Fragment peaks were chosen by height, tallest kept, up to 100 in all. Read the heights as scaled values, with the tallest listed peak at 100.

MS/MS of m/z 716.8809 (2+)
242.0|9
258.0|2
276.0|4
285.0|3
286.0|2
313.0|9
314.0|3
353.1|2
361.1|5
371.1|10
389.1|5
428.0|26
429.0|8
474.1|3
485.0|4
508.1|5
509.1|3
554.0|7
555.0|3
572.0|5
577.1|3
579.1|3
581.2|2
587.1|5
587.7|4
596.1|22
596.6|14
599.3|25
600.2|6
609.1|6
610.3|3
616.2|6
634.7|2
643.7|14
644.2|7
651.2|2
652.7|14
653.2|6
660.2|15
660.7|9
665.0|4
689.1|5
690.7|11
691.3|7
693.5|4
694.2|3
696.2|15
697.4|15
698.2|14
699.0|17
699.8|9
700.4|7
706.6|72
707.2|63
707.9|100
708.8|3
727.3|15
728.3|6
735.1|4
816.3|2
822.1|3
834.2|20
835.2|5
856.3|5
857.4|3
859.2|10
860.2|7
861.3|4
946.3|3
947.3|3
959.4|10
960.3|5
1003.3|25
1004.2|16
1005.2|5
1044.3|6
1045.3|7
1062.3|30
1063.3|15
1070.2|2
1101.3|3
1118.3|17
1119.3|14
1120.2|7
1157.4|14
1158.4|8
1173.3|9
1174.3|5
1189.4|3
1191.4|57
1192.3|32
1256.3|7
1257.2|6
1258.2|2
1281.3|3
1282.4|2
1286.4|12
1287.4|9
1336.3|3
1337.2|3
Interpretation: LKECCEKPLLEK (near certain, 99%)
Modifications: none; Formula: C62H109N15O19S2; Theoretical neutral mass: 1431.7466 Da; Mass error: +0.5 ppm; From protein: Albumin (ALB, P02768); Neutral mass: 1431.747 Da; Order taken from the database: P8-L9
Annotated peaks: 276.0 = y2, 389.1 = y3, 599.3 = y5, 727.3 = y6, 856.3 = y7, 959.4 = y8, 1062.3 = y9, 1191.4 = y10, 596.1 = y10++, 660.2 = y11++, 242.0 = b2, 371.1 = b3, 474.1 = b4, 577.1 = b5, 834.2 = b7, 1157.4 = b10, 1286.4 = b11, 643.7 = b11++, 258.0 = y2-H2O, 581.2 = y5-H2O, 1173.3 = y10-H2O, 353.1 = b3-H2O, 689.1 = b6-NH3, 816.3 = b7-H2O, 707.9 = precursor-H2O++, 600.2 = y5 iso1, 728.3 = y6 iso1, 835.2 = b7 iso1, 857.4 = y7 iso1, 960.3 = y8 iso1, 1063.3 = y9 iso1, 1158.4 = b10 iso1, 1192.3 = y10 iso1, 1287.4 = b11 iso1

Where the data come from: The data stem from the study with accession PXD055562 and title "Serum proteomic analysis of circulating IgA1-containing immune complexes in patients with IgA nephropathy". The biological material was derived from Homo sapiens. Proteins were subjected to digestion with trypsin. Analysis was carried out on LTQ Orbitrap Velos. Fragments were measured at unit resolution, so match them within 0.5 m/z.